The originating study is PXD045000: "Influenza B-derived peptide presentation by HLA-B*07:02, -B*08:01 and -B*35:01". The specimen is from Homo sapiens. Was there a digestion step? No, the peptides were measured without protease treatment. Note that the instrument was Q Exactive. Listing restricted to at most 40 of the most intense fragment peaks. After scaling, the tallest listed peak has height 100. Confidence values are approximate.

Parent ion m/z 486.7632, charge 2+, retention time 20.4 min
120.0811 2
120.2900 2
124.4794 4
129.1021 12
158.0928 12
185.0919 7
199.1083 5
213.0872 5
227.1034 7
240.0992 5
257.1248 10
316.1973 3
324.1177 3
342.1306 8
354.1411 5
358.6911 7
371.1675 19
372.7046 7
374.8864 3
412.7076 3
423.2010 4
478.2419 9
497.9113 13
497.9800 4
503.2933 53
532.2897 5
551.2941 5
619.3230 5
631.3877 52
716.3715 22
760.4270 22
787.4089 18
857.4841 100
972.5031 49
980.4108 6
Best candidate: DPEKGARSL 98%
Formula: C40H69N13O15
Theoretical neutral mass: 971.5036 Da
Intensity explained: 54%
Cleavages seen: 4 of 8
Protein: E3 ubiquitin-protein ligase Praja-1 (PJA1, Q8NG27)
Location: 153-161
Organism: Homo sapiens
Peak annotations: {"y8": 857.4841, "y5": 503.2933, "y6": 631.3877, "y7": 760.4270, "p-NH3++": 478.2419, "b3": 342.1306, "a2": 185.0919, "b4-NH3++": 227.1034, "b2": 213.0872, "y6++": 316.1973, "b3-H2O": 324.1177}
Probably co-isolated: NAAPSHTKF, 2+, precursor 486.75. Ions: b3 257.1248, y4 532.2897, y5 619.3230, y6 716.3715, y7 787.4089